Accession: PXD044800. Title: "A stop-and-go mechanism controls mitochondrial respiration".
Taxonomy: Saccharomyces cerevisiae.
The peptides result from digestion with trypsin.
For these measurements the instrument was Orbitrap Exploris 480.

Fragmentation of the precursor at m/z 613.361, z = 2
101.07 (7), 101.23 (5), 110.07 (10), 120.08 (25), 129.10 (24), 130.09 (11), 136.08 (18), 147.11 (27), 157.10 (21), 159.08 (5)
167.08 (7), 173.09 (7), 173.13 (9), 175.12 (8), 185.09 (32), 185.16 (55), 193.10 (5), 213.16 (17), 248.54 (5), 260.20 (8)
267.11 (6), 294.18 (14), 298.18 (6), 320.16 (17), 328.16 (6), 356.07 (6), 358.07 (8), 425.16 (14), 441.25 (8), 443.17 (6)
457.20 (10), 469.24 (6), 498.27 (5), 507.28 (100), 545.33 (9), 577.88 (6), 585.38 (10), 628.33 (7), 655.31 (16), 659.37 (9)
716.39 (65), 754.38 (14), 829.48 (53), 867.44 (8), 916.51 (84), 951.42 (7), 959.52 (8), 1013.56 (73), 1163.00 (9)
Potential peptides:
1) VLPSIGNE(cam)VLK (90%)
Elemental formula: C55H96N14O17
Backbone bonds with an ion: 9 of 10
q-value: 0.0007
Taxon: Saccharomyces cerevisiae
Precursor neutral mass: 1224.707 Da
Interpreted peaks:
129.10 y1-H2O
130.09 y1-NH3
147.11 y1
157.10 internal-PS-CO
167.08 internal-PS-H2O
185.09 internal-PS
185.16 a2
213.16 b2
260.20 y2
298.18 internal-LPS
457.20 internal-GNE(cam)V
469.24 internal-PSIGN
498.27 y9-H2O++
507.28 y9++
545.33 y4
655.31 internal-PSIGNE(cam)
659.37 y5
716.39 y6
829.48 y7
867.44 b8
916.51 y8
1013.56 y9